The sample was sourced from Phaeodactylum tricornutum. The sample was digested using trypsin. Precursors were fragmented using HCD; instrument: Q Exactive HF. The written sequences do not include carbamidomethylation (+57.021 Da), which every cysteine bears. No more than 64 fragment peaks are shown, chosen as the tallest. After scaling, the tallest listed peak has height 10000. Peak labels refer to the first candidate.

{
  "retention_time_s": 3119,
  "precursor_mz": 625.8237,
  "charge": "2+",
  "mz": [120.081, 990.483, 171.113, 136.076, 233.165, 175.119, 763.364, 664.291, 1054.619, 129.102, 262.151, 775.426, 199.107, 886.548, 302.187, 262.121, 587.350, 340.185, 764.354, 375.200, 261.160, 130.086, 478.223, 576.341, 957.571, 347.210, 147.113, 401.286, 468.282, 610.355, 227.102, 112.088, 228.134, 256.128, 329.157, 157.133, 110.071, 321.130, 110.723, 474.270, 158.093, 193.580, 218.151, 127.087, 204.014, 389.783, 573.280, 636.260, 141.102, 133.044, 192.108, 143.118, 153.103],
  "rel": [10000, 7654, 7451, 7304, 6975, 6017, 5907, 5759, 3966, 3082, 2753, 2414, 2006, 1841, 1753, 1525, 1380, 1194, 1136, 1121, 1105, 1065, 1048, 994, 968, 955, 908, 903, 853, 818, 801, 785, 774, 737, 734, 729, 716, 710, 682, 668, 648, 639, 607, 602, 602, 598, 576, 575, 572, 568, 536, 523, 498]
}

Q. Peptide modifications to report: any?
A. The answer is no.

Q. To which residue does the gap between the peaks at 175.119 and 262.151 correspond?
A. The spacing of 87.032 matches serine (S), whose residue mass is 87.032.

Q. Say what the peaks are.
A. 175.119: y1 +R; 262.151: y2 +S; 478.223: y4 +SE; 664.291: y6 +GE; 763.364: y7 +V; 990.483: y10 +GGI; 261.160: b2 +LF; 375.200: b4 +GG; 587.350: b6 +IV; 158.093: y1-NH3; 233.165: a2; 347.210: a4; 143.118: internal GI-CO; 171.113: internal GI; 228.134: internal GGI; 262.121: internal FGG; 112.088: R-NH3 immonium; 120.081: F immonium

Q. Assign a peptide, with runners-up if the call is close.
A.
1. LFGGIVGESESR, almost certain

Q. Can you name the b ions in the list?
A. b2, b4 and b6.

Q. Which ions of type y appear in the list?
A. y1, y2, y4, y6, y7 and y10.

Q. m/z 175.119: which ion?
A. Assignment for m/z 175.119: y1, i.e. the last residue (R), charge 1+.

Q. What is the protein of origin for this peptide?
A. Uncharacterized AAA domain-containing protein ycf46 (ycf46, Q5D708), residues 295 to 306.